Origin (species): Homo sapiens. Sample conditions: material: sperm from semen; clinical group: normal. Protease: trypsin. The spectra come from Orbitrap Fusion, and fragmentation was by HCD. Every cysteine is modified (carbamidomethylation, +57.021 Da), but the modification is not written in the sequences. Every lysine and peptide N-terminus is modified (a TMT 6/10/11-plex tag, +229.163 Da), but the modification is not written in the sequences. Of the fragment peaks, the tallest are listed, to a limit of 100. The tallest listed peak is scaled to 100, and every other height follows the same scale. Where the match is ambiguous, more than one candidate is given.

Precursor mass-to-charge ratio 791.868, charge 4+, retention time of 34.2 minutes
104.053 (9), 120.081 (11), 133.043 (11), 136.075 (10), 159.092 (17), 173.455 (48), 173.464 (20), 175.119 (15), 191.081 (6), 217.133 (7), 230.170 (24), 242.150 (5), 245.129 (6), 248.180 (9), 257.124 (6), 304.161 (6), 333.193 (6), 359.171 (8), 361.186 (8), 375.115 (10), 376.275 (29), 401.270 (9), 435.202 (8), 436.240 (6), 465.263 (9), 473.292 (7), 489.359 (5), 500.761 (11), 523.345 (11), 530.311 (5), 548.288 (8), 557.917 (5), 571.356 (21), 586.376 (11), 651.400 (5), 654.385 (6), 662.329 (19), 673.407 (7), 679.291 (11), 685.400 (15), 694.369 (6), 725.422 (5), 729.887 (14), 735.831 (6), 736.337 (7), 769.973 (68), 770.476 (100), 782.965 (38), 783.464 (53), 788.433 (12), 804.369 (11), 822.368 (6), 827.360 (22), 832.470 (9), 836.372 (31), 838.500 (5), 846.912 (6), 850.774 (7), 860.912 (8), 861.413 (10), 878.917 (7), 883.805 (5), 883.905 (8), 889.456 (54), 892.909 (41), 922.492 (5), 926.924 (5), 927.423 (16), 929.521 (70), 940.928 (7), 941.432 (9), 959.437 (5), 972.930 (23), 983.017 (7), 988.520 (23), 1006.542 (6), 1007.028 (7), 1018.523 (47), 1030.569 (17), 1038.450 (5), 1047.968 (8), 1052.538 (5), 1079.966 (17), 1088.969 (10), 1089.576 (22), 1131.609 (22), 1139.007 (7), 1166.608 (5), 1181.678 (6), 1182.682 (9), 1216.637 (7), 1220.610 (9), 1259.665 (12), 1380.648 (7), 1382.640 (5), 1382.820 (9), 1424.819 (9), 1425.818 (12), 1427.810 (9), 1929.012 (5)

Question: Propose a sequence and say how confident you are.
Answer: M(+15.99)GFCTDREDINSLCMTVVQNLMER (0.99)

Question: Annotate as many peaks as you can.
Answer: [(175.119, "y1 +R"), (304.161, "y2 +E"), (435.202, "y3 +M"), (548.288, "y4 +L"), (662.329, "y5 +N"), (889.456, "y7 +VQ"), (988.520, "y8 +V"), (1089.576, "y9 +T"), (1220.610, "y10 +M"), (1380.648, "y11 +C"), (679.291, "b9++"), (735.831, "b10++ +I"), (836.372, "b12++ +NS"), (892.909, "b13++ +L"), (972.930, "b14++ +C"), (1038.450, "b15++ +M"), (1088.969, "b16++ +T"), (827.360, "b12-H2O++"), (883.905, "b13-H2O++"), (1079.966, "b16-H2O++"), (104.053, "immonium M"), (120.081, "immonium F"), (133.043, "immonium C(cam)"), (230.170, "intact tag"), (736.337, "b10++ isotope")]

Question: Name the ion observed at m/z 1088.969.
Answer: The peak at m/z 1088.969 belongs to b16++, i.e. the first 16 residues (MGFCTDREDINSLCMT), charge 2+.